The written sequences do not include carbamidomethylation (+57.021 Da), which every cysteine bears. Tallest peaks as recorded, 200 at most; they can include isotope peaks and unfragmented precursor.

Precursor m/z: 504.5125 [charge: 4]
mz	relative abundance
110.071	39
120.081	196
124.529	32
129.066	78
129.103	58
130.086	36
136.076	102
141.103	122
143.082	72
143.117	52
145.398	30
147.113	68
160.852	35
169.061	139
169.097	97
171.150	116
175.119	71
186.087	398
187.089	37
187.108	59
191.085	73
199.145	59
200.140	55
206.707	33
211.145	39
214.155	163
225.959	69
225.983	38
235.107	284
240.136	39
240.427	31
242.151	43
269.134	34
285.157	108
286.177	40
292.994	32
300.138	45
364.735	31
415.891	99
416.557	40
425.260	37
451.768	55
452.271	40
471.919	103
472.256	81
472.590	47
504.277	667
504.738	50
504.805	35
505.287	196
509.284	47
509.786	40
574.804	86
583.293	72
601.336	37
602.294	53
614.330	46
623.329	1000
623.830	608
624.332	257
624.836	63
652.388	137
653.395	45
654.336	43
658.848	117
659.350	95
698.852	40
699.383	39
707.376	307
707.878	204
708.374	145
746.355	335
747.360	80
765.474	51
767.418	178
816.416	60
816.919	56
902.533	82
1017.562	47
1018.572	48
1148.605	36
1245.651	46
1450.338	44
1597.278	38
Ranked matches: {"GQVVSMPAPMDHINLHIR": "confident"}
Chemical formula: C87H143N27O24S2
Share of listed intensity explained: 60%
Order not shown by the fragments: G1-Q2, S5-M6, N14-L15, H16-I17
Ion assignments:
immonium H 110.071
PA-CO internal 141.103
b2-NH3 169.061
PA internal 169.097
VV-CO internal 171.150
y1 175.119
b2 186.087
b2+i 187.089
VS internal 187.108
VV internal 199.145
b3 285.157
VVS internal 286.177
MPA internal 300.138
y10³⁺ 415.891
y3 425.260
y7²⁺ 451.768
y7²⁺+i 452.271
y12³⁺ 471.919
y12³⁺+i 472.256
y12³⁺+2i 472.590
y8²⁺ 509.284
y8²⁺+i 509.786
y9²⁺ 574.804
b6 602.294
y10-H2O²⁺ 614.330
y10²⁺ 623.329
y10²⁺+i 623.830
y10²⁺+2i 624.332
y10²⁺+3i 624.836
y5 652.388
y5+i 653.395
y11²⁺ 658.848
y11²⁺+i 659.350
y12²⁺ 707.376
y12²⁺+i 707.878
y12²⁺+2i 708.374
y6 765.474
y14²⁺ 816.416
y14²⁺+i 816.919
y7 902.533
y8 1017.562
y8+i 1018.572
y9 1148.605
y10 1245.651

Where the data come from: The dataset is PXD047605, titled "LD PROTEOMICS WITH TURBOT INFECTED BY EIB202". In terms of species, the sample is from Scophthalmus maximus. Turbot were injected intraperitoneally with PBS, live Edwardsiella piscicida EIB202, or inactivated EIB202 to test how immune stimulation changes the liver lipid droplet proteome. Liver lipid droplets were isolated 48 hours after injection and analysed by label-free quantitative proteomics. Conditions of this sample: material: liver lipid droplets; time: 48 hours post-injection; treatment: PBS injection (control). Proteolytic enzyme: trypsin. Acquisition: HCD on Q Exactive HF.